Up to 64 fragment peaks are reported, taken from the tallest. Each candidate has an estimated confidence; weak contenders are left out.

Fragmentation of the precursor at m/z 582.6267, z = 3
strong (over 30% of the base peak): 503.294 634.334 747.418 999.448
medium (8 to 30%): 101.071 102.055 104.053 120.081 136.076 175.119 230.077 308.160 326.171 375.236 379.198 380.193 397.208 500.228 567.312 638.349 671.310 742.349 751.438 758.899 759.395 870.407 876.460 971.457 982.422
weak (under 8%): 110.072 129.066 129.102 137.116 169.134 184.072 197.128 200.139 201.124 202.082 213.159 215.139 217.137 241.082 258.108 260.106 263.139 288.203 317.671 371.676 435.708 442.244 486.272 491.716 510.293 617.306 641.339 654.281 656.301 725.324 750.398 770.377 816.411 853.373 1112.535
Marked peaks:
175.119	y1
288.203	y2
375.236	y3
503.294	y4
634.334	y5
317.671	y5(2+)
747.418	y6
876.460	y7
758.899	y13(2+)
816.411	y14(2+)
230.077	b2
671.310	b6
742.349	b7
371.676	b7(2+)
870.407	b8
435.708	b8(2+)
999.448	b9
500.228	b9(2+)
1112.535	b10
486.272	y4-NH3
617.306	y5-NH3
654.281	b6-NH3
725.324	b7-NH3
853.373	b8-NH3
982.422	b9-NH3
491.716	b9-NH3(2+)
202.082	a2
971.457	a9
201.124	internal SL
258.108	internal QE
260.106	internal MQ
442.244	internal DGRI
101.071	imm Q
102.055	imm E
104.053	imm M
759.395	y13(2+) 13C
Peptide matches:
* NDGRIDAQEIMQSLR 0.99
Monoisotopic mass: 1744.8526 Da
Order not fixed by the main ion series: G3-D6

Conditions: Species: Homo sapiens. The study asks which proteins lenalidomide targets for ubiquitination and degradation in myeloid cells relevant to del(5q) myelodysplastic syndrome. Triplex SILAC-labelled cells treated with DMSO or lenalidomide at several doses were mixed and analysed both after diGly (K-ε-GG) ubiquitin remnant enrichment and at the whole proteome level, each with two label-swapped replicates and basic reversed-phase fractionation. Recorded for this sample: extract: whole proteome; method: triplex SILAC (light/medium/heavy), basic reversed-phase fractionation, Q Exactive; silac mix: light DMSO, medium lenalidomide 1 uM, heavy lenalidomide 10 uM; fraction: 06. The digesting enzyme was trypsin. MS2 fragmentation method: HCD.